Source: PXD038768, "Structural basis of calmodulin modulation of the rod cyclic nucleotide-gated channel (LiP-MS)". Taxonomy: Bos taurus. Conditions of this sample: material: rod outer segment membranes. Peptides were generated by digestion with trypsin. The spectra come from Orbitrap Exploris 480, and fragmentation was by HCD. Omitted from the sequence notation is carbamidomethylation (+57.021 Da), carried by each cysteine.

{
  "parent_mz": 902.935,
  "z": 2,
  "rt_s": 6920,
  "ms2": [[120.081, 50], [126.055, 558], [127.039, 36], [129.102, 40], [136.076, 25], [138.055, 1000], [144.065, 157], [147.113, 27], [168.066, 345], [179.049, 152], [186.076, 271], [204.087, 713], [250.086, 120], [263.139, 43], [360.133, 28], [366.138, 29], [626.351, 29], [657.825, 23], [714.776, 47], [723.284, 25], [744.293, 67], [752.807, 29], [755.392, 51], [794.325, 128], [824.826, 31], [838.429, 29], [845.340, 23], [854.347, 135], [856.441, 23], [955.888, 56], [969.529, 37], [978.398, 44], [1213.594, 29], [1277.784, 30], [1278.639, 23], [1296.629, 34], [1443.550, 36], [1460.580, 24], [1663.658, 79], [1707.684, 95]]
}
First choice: TPVTNLETLEDTLQAC [fairly high, 90%]
PTMs: only the fixed ones; Elemental formula: C75H125N19O30S; Explained intensity: 11%; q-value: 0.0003; Source protein: Retinol dehydrogenase 5 (RDH5, Q27979); Location: 210-225; Species: Bos taurus; Order not shown by the fragments: T1-L6, E10-D11, T12-Q14
Fragment matches:
| m/z | ion |
|---|---|
| 179.049 | y1 |
| 250.086 | y2 |
| 360.133 | y3-H2O |
| 626.351 | b6 |
| 755.392 | b7 |
| 838.429 | b8-H2O |
| 856.441 | b8 |
| 969.529 | b9 |
| 1213.594 | b11 |
| 1296.629 | b12-H2O |